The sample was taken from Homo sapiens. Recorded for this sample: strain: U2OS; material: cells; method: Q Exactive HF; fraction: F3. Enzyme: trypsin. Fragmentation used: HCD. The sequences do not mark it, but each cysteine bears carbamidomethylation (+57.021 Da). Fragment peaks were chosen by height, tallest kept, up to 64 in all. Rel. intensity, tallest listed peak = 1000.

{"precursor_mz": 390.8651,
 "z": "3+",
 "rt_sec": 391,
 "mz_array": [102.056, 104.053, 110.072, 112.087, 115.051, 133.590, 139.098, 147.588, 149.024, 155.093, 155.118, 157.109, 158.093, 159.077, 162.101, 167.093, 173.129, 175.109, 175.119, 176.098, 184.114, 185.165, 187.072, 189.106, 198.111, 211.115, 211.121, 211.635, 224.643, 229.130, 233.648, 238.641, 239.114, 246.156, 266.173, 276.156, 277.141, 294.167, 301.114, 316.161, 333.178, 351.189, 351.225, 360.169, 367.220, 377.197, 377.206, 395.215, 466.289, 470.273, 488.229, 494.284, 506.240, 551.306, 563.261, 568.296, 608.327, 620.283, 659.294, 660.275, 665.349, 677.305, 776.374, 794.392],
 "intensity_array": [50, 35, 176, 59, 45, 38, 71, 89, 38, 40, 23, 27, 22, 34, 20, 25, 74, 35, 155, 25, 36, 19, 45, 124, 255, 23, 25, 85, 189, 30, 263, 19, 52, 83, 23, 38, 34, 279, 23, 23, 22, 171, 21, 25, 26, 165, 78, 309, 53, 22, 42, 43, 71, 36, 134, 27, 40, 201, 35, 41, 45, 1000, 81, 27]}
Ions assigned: 102.056 [Imm-E], 104.053 [Imm-M], 110.072 [Imm-H], 112.087 [Imm-R-NH3], 115.051 [GG internal], 147.588 [b2^2], 157.109 [y1-H2O], 158.093 [y1-NH3], 159.077 [GE-CO internal], 175.119 [y1], 187.072 [GE internal], 189.106 [b3-H2O^2], 198.111 [b3^2], 211.121 [HT-CO internal], 229.130 [y2-NH3], 238.641 [b4-H2O^2], 239.114 [HT internal], 246.156 [y2], 266.173 [a2], 276.156 [b5^2], 277.141 [b2-NH3], 294.167 [b2], 301.114 [GGGE internal], 333.178 [b7^2], 360.169 [y3-NH3], 367.220 [a3], 377.197 [y3], 377.206 [b3-H2O], 395.215 [b3], 466.289 [a4], 488.229 [y4-H2O], 494.284 [b4], 506.240 [y4], 551.306 [b5], 563.261 [y5], 608.327 [b6], 620.283 [y6], 659.294 [y7-H2O], 660.275 [y7-NH3], 665.349 [b7], 677.305 [y7], 776.374 [y8], 794.392 [b8]
Likeliest peptide: RHTVGGGEMAR (99%)
Modifications: none | Chemical formula: C46H79N19O15S | Calculated mass: 1169.5724 Da | Error: +0.9 ppm | Explained intensity: 77% | Neutral mass: 1169.573 Da | Stretches of unproven order: R1-H2